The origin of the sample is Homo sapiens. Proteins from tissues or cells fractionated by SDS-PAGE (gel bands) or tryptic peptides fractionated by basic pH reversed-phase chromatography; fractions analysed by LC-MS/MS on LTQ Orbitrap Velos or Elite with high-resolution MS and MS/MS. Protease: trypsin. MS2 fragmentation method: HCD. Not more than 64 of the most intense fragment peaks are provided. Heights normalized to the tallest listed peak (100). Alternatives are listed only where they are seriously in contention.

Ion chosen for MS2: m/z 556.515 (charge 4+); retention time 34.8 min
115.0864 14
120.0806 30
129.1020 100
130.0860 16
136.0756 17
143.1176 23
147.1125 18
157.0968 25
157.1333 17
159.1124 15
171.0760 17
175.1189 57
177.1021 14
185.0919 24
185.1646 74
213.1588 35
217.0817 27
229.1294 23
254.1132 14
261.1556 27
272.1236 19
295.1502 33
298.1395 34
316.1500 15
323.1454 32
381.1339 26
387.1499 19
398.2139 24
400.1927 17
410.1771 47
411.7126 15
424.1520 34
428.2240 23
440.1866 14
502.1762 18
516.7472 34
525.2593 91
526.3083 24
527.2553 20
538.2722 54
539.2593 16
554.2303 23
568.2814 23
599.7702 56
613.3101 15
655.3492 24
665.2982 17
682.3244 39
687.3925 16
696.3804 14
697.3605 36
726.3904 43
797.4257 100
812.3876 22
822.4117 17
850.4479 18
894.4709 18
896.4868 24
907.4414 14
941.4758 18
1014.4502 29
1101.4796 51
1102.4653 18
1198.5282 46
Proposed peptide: IVKPNNNNMPSSDDGLEHNK, very high
PTMs: none
Formula: C91H147N29O34S
Explained intensity: 36%
Bonds covered: 11 of 19
Protein match: Muscarinic acetylcholine receptor M2 (CHRM2, P08172)
Residues: 240-259
Protein's organism: Homo sapiens
Fragment ions: 147.11 = y1; 261.16 = y2; 398.21 = y3; 527.26 = y4; 697.36 = y6; 812.39 = y7; 1014.45 = y9; 1101.48 = y10; 1198.53 = y11; 599.77 = y11^2+; 213.16 = b2; 894.47 = b8; 129.10 = y1-H2O; 130.09 = y1-NH3; 185.16 = a2; 254.11 = int PSS-H2O; 272.12 = int PSS; 387.15 = int PSSD; 440.19 = int PNNN; 502.18 = int PSSDD; 554.23 = int PNNNN